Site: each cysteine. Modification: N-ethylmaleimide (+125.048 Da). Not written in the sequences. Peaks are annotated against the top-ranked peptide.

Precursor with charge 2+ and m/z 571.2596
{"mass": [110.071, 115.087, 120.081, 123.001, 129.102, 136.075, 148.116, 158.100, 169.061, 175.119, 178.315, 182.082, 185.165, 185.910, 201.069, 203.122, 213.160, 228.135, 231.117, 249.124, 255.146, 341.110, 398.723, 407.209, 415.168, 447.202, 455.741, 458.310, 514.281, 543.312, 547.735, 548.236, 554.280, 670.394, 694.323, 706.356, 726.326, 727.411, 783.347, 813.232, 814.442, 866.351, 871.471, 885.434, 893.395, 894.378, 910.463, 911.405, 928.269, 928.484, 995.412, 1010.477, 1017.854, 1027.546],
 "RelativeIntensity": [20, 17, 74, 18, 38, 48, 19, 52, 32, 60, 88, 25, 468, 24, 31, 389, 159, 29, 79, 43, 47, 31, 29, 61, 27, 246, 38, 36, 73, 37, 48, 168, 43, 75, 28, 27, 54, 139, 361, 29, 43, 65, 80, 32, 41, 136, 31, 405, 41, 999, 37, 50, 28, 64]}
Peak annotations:
- 120.081: imm. F
- 175.119: y1
- 203.122: a2
- 231.117: b2
- 407.209: y3
- 447.202: y8-H2O^2
- 554.280: y4
- 726.326: y6
- 783.347: y7
- 893.395: y8-H2O
- 894.378: y8-NH3
- 911.405: y8
- 1010.477: y9
Putative peptide: MVQGGDFTMR [confident]
Mods: none
Calculated mass: 1140.5056 Da
Error: -0.8 ppm
Share of listed intensity explained: 37%

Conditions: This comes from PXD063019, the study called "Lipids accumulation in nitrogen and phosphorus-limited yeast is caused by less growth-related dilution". The study covers Yarrowia lipolytica and Rhodotorula toruloides. Conditions of this sample: strain: IFO0880; material: cells; method: label-free data-dependent acquisition, Orbitrap Fusion Lumos. Protein digestion was performed with trypsin. Ions fragmented via HCD.